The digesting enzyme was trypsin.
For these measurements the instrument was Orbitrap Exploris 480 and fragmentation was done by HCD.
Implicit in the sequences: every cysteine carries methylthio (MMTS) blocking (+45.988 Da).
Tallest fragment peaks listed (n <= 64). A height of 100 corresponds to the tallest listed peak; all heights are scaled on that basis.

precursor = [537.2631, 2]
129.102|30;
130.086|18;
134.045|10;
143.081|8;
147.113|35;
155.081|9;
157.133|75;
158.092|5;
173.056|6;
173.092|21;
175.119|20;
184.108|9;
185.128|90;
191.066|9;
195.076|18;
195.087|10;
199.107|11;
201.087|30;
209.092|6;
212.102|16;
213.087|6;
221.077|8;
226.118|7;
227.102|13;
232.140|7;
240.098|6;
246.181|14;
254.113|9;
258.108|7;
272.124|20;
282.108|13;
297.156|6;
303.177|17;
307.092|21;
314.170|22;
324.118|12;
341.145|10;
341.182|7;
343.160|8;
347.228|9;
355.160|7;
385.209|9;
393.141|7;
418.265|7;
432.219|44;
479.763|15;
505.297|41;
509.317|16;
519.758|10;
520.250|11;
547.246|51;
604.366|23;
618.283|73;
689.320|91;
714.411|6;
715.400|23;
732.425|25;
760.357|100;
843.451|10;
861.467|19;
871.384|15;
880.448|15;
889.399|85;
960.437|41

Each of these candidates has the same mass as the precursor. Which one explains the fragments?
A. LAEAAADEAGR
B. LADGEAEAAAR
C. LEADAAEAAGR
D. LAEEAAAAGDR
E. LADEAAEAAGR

Option A. The number of matched b and y ions is 13 for A, 4 for B, 6 for C, 6 for D and 6 for E.

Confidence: near certain, 99%
Labelled peaks: 760.357 y_8 | 689.320 y_7 | 185.128 b_2 | 889.399 y_9 | 157.133 a_2 | 618.283 y_6 | 547.246 y_5 | 432.219 y_4 | 960.437 y_10 | 201.087 internal AE | 314.170 b_3 | 173.092 internal AE-CO | 272.124 internal AEA | 175.119 y_1 | 303.177 y_3 | 871.384 y_9-H2O | 254.113 internal AEA-H2O | 385.209 b_4 | 143.081 internal AA | 343.160 internal AEAA | 258.108 internal AAD | 232.140 y_2 | 158.092 y_1-NH3
Likely interfering peptide: NPEQVSATVK, charge 2, m/z 536.78; its peaks: 147.113 y_1 | 212.102 b_2 | 246.181 y_2 | 341.145 b_3 | 347.228 y_3 | 418.265 y_4 | 505.297 y_5 | 604.366 y_6 | 732.425 y_7 | 861.467 y_8